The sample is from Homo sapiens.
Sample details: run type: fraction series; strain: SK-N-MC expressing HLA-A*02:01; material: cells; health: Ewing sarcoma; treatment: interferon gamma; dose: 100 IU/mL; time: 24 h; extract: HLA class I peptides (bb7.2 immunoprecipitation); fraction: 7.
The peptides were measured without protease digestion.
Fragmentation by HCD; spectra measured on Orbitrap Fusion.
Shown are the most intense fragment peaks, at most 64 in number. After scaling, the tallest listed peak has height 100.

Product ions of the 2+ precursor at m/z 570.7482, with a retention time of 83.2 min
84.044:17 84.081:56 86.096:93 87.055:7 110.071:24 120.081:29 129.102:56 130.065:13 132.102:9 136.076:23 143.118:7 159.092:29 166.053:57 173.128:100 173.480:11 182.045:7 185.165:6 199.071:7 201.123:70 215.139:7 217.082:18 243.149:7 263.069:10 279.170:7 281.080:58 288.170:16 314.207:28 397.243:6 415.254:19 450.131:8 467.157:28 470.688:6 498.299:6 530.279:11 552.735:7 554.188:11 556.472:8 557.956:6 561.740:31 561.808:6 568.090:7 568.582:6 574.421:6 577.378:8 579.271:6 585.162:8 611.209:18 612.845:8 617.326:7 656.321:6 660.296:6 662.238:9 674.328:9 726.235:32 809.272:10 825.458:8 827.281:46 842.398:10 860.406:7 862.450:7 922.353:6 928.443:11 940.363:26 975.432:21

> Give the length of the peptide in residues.
Peptide length = 10 residues.

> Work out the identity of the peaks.
166.053 = y1 +M(ox), 281.080 = y2 +D, 467.157 = y3 +W, 554.188 = y4 +S, 611.209 = y5 +G, 726.235 = y6 +D, 827.281 = y7 +T, 940.363 = y8 +L, 201.123 = b2 +SL, 314.207 = b3 +L, 415.254 = b4 +T, 530.279 = b5 +D, 674.328 = b7 +GS, 860.406 = b8 +W, 975.432 = b9 +D, 217.082 = y2-CH4SO, 263.069 = y2-H2O, 662.238 = y6-CH4SO, 809.272 = y7-H2O, 922.353 = y8-H2O, 397.243 = b4-H2O, 656.321 = b7-H2O, 842.398 = b8-H2O, 173.128 = a2, 561.740 = precursor-H2O^2+, 215.139 = internal LT, 86.096 = Imm-L/I, 159.092 = Imm-W

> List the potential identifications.
1. SLLTDGSWDM(ox) (confident)